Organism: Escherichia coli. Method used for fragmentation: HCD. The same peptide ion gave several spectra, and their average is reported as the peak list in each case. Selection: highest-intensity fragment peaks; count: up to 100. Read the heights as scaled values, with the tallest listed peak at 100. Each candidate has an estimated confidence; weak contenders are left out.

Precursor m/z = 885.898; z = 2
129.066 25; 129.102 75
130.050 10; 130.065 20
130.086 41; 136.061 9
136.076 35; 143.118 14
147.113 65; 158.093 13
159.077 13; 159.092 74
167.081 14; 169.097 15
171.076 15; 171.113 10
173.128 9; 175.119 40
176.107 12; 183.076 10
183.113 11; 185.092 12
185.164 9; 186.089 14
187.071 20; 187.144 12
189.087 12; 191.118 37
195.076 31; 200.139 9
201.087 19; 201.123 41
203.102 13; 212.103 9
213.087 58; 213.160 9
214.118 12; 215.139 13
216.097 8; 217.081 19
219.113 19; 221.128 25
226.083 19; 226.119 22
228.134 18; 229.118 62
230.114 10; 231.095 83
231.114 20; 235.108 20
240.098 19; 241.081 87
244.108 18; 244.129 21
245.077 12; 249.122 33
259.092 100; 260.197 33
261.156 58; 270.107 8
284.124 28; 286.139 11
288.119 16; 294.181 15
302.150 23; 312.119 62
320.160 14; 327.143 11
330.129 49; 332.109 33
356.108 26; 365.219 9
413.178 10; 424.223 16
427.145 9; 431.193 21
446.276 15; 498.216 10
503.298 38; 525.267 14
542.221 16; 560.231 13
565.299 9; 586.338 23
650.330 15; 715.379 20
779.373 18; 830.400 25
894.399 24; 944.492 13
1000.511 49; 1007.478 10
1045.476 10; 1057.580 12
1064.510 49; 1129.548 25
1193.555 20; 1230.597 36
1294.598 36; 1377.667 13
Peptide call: EEAFTEGLDEM[+15.9949]GWLK
Conf.: firm, 99%
PTMs: oxidation on M11
Molecular formula: C78H115N17O28S
Calculated monoisotopic mass: 1769.7818 Da
Bonds covered: 13 of 14
Protein's organism: Escherichia coli
Peak identities:
259.09 → b2
241.08 → b2-H2O
231.10 → a2
129.10 → y1-H2O
159.09 → immonium W
147.11 → y1
312.12 → b3-H2O
330.13 → b3
1064.51 → y9
1000.51 → y9-CH4SO
130.09 → y1-NH3
503.30 → y4
1230.60 → y11-CH4SO
1294.60 → y11
260.20 → y2
1129.55 → y10-CH4SO
830.40 → y7-CH4SO
894.40 → y7
302.15 → AFT-H2O internal
586.34 → y5-CH4SO
1193.56 → y10
715.38 → y6-CH4SO
779.37 → y6
288.12 → TEG internal
650.33 → y5
446.28 → y3
320.16 → AFT internal
560.23 → b5-H2O
1377.67 → y12-CH4SO
286.14 → GLD internal
1007.48 → y8
270.11 → TEG-H2O internal